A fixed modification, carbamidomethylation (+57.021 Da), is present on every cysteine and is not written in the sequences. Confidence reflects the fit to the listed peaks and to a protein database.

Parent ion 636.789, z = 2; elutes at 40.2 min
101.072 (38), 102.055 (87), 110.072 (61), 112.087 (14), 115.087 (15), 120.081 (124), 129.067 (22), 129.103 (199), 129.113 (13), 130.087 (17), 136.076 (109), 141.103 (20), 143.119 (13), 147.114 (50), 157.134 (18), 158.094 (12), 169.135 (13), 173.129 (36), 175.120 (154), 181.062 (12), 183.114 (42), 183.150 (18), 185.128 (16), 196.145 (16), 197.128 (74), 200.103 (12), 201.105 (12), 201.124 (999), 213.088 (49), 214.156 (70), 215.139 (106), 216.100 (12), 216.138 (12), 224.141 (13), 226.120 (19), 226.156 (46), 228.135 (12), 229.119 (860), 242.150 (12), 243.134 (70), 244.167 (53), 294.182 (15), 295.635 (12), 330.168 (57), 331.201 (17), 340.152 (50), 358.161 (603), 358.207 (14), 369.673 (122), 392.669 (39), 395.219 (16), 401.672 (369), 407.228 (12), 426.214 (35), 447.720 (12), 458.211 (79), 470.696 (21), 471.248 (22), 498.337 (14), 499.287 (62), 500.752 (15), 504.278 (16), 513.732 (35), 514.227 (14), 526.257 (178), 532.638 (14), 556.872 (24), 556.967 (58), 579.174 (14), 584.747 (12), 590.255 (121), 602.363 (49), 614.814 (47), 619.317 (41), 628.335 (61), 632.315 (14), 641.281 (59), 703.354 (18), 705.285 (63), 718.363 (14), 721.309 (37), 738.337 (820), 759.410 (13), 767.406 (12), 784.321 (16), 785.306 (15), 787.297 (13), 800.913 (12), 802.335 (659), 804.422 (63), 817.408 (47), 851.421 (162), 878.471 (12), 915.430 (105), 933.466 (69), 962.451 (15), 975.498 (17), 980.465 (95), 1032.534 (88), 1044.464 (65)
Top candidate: DLELPDM(+15.99)HMR (prob. 55%) or DLELPDMHM(+15.99)R (prob. 45%)
From protein: Polyhomeotic-like protein 2 (PHC2, Q8IXK0); Location: 768-777
Fragment annotation for the leading candidate: 175.120 (y1) | 590.255 (y4) | 705.285 (y5) | 802.335 (y6) | 401.672 (y6^2) | 915.430 (y7) | 458.211 (y7^2) | 1044.464 (y8) | 229.119 (b2) | 358.161 (b3) | 471.248 (b4) | 158.094 (y1-NH3) | 526.257 (y4-CH4SO) | 641.281 (y5-CH4SO) | 738.337 (y6-CH4SO) | 784.321 (y6-H2O) | 785.306 (y6-NH3) | 369.673 (y6-CH4SO^2) | 392.669 (y6-H2O^2) | 851.421 (y7-CH4SO) | 426.214 (y7-CH4SO^2) | 980.465 (y8-CH4SO) | 513.732 (y8-H2O^2) | 514.227 (y8-NH3^2) | 340.152 (b3-H2O) | 201.124 (a2) | 330.168 (a3) | 213.088 (int PD) | 215.139 (int LE-CO) | 243.134 (int LE) | 102.055 (immonium E) | 110.072 (immonium H) | 112.087 (immonium R-NH3) | 129.113 (immonium R)

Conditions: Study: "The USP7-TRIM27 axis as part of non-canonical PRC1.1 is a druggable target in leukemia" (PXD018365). Species sampled: Homo sapiens. Recorded for this sample: strain: K562; genotype: expressing GFP-RING1B; treatment: vehicle (DMSO); extract: GFP-Trap pull-down. Enzyme: trypsin. Recorded with HCD fragmentation (instrument: Q Exactive).